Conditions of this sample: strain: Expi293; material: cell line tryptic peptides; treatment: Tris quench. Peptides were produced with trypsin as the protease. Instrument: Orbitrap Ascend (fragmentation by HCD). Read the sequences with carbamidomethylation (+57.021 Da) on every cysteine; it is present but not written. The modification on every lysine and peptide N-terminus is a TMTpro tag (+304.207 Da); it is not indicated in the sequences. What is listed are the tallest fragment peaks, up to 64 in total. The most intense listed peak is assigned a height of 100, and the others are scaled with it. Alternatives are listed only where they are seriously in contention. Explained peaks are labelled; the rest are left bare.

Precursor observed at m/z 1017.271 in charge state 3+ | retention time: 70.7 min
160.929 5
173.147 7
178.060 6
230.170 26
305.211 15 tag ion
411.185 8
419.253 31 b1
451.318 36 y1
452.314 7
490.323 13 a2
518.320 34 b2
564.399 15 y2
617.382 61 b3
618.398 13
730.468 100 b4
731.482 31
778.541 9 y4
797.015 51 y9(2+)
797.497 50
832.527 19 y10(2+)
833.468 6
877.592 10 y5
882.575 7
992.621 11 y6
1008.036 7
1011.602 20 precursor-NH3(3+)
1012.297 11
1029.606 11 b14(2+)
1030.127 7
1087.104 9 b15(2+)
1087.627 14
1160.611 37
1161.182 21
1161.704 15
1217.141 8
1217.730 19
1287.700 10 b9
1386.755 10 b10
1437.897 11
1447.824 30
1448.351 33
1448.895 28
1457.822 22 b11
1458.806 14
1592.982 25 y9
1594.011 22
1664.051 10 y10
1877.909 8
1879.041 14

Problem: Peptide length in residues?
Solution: Number of residues: 20.

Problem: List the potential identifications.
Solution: NVVLPTETEVAPAKDVTLLK
Confidence in the match: 0.99

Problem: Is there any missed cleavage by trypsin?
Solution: Missed cleavages: 1; C-terminal to K14.

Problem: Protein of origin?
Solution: Microtubule-associated protein 4 (MAP4, P27816, Homo sapiens), residues 333 to 352.